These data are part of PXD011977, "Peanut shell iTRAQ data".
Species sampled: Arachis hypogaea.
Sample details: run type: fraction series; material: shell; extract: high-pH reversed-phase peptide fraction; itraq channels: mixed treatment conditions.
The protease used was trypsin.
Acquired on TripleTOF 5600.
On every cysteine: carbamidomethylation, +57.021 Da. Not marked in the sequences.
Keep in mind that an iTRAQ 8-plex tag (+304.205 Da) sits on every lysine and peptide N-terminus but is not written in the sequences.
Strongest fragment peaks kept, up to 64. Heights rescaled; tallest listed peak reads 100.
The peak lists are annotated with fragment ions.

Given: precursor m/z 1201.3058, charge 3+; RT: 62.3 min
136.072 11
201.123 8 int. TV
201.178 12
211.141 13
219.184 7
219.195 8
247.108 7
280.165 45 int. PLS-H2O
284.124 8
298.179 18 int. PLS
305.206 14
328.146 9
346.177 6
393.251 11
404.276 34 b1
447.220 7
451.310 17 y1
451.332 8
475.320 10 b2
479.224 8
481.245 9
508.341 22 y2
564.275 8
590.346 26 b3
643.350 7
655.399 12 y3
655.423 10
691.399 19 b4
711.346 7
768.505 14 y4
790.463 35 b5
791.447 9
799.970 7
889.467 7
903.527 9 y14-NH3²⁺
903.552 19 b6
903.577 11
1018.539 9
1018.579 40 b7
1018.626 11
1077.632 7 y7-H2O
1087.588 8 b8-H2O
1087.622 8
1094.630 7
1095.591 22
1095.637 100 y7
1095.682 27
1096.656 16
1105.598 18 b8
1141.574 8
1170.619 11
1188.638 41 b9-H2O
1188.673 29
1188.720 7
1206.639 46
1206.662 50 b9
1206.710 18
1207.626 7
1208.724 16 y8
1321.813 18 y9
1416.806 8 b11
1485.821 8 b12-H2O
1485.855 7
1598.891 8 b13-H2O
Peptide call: VADTVLDSTPLSIYTVDSVLLPTELFGK
Conf.: 0.99
PTMs: only the fixed ones | Formula: C151[13C]14H269N35[15N]2O51 | Theoretical neutral mass: 3601.0004 Da | Mass error: -29.1 ppm | Matched intensity: 58% | Cleavages seen: 17 of 27 | Measured neutral mass: 3600.896 Da | Order taken from the database: P10-L11, S12-V19, P22-E24